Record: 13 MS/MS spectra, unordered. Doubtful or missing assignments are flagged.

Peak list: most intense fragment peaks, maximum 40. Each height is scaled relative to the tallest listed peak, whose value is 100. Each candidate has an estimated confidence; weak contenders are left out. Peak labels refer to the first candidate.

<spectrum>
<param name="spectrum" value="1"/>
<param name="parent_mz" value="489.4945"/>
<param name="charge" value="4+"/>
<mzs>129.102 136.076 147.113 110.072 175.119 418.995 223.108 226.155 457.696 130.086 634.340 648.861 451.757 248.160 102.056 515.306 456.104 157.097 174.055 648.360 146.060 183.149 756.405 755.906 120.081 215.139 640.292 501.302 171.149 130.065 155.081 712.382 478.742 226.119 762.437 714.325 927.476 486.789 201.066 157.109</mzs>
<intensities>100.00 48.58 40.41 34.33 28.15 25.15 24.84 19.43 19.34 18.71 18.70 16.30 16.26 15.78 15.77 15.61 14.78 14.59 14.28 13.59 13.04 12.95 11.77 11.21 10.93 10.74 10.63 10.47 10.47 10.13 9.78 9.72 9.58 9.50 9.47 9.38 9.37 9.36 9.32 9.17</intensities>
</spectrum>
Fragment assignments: none
Match: no peptide assigned

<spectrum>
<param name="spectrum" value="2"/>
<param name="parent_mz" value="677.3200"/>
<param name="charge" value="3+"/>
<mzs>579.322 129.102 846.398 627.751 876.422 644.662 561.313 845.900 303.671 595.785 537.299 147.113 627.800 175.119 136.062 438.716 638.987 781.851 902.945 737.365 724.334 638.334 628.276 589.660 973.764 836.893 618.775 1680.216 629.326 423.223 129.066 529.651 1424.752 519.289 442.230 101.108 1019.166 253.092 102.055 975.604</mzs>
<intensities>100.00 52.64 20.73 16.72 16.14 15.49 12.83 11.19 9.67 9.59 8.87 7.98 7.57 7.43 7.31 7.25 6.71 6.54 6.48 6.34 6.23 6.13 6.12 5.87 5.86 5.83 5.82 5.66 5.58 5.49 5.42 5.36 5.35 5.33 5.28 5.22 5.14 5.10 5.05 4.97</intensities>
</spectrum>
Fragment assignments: none
Match: no confident match

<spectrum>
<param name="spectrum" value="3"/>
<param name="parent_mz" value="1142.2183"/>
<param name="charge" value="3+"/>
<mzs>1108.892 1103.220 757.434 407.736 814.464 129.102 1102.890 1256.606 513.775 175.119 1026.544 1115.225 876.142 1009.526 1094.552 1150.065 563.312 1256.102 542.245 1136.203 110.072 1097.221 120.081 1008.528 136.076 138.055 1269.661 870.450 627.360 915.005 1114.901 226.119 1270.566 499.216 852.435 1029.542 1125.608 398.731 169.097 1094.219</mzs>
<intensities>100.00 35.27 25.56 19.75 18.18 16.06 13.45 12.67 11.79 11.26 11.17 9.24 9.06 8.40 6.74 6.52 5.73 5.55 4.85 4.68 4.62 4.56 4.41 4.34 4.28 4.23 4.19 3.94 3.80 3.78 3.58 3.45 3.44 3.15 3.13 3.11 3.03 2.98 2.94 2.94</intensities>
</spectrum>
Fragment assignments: none
Match: no confident match

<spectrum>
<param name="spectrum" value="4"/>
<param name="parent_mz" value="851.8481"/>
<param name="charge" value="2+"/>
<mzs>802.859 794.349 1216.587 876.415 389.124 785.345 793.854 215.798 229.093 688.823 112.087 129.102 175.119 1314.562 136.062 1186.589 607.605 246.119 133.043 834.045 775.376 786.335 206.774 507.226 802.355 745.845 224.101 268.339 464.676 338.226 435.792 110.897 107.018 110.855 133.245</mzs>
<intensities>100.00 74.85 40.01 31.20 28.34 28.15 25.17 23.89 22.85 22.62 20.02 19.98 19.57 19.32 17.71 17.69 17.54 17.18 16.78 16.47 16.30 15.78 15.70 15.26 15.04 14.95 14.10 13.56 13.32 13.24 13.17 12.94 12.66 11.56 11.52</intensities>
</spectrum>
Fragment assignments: none
Match: none found

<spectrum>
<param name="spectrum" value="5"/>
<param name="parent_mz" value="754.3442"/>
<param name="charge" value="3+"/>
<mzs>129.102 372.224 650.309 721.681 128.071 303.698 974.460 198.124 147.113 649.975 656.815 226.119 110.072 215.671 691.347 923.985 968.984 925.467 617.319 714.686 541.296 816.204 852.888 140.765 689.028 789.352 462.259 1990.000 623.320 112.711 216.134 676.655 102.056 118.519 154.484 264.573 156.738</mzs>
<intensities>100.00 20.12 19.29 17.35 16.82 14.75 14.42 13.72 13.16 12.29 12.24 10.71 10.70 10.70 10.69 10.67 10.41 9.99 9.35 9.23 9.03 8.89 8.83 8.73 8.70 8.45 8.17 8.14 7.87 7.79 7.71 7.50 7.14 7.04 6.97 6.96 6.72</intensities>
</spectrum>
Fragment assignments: none
Match: not identified

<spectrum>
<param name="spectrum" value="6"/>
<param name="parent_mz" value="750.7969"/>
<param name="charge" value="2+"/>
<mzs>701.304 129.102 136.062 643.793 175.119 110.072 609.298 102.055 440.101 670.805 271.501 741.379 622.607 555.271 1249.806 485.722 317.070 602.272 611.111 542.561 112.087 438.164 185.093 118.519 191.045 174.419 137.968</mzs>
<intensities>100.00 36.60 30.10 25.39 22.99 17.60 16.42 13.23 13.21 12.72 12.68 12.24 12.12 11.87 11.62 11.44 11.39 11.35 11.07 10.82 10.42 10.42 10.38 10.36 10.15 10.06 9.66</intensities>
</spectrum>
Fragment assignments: none
Match: no peptide assigned

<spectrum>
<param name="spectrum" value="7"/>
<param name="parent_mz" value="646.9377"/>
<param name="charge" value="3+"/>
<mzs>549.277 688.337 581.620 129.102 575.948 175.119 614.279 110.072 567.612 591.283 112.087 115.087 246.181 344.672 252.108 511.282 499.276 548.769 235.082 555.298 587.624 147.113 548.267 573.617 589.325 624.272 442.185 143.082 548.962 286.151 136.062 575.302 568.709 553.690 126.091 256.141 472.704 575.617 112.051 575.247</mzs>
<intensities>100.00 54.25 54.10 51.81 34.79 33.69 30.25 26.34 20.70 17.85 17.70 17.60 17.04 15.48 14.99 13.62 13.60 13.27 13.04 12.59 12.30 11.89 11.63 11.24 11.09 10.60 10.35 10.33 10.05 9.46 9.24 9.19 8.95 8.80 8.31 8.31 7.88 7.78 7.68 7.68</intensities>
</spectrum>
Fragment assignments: none
Match: unknown

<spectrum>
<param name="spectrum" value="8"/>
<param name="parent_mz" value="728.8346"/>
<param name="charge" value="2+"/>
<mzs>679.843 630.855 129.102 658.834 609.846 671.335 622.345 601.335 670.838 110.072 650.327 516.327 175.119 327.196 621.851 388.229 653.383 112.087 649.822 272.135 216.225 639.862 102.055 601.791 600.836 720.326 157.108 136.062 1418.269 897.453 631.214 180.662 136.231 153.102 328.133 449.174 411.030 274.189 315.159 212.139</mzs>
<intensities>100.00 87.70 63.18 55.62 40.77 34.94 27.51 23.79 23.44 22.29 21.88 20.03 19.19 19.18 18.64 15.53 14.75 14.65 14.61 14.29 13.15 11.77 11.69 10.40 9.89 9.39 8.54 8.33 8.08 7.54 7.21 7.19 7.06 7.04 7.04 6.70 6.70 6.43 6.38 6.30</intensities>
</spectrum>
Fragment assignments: none
Match: no confident match

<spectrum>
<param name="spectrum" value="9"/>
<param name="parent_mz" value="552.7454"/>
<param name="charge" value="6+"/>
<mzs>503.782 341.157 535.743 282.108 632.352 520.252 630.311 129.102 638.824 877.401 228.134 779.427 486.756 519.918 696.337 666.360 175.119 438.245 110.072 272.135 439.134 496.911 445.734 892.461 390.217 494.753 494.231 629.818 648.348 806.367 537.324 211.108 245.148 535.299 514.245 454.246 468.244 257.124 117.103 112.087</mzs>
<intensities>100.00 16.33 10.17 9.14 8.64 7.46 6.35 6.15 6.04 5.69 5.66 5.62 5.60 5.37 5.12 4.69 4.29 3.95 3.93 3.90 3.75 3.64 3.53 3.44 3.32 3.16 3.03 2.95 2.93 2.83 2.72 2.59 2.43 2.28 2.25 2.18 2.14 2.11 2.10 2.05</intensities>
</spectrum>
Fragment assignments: none
Match: no reliable match

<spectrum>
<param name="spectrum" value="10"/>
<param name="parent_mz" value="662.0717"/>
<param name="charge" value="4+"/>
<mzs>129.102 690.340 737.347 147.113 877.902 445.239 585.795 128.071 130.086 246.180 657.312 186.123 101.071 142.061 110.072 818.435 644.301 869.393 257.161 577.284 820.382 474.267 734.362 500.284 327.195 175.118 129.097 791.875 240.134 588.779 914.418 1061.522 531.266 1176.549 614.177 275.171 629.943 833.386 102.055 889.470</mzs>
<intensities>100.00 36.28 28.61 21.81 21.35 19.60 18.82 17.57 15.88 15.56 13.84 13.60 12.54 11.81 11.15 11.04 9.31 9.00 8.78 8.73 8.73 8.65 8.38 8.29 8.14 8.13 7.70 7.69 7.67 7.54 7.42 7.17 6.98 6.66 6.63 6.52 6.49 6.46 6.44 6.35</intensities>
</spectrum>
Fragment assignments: none
Match: none found

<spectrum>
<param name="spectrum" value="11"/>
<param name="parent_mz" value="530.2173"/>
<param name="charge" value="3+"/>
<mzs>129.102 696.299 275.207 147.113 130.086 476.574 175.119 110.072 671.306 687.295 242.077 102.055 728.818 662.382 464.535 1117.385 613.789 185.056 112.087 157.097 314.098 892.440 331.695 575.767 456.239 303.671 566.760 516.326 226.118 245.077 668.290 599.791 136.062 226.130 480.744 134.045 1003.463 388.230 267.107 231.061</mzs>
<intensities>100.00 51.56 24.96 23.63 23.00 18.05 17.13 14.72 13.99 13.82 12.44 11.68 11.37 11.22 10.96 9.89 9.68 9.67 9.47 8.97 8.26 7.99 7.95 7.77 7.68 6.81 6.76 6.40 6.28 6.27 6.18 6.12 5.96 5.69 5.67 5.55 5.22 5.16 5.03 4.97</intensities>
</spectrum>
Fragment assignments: none
Match: no reliable match

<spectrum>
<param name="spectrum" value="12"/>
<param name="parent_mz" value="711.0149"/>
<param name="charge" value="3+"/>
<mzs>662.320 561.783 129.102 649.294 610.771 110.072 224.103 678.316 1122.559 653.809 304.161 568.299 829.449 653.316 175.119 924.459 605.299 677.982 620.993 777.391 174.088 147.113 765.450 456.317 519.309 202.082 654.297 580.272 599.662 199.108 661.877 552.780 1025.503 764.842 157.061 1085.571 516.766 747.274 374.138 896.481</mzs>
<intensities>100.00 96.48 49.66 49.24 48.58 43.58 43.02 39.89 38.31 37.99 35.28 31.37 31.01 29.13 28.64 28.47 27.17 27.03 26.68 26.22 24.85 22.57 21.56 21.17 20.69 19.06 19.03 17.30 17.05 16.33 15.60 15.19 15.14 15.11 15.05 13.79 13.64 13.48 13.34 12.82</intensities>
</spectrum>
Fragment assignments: none
Match: unidentified

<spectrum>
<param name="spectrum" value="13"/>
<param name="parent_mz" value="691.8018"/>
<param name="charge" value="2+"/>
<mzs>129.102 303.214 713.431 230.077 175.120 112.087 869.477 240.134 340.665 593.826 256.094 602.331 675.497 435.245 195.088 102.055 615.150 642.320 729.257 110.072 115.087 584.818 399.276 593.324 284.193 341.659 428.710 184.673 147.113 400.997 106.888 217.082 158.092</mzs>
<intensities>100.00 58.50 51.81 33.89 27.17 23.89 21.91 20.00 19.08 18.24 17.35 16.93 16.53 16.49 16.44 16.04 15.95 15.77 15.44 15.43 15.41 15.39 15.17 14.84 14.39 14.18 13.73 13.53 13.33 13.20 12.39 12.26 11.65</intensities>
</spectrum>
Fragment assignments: none
Match: not identified

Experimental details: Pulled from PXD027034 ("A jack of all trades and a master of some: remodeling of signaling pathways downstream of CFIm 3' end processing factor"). Species: Homo sapiens. MS/MS acquired on Q Exactive HF.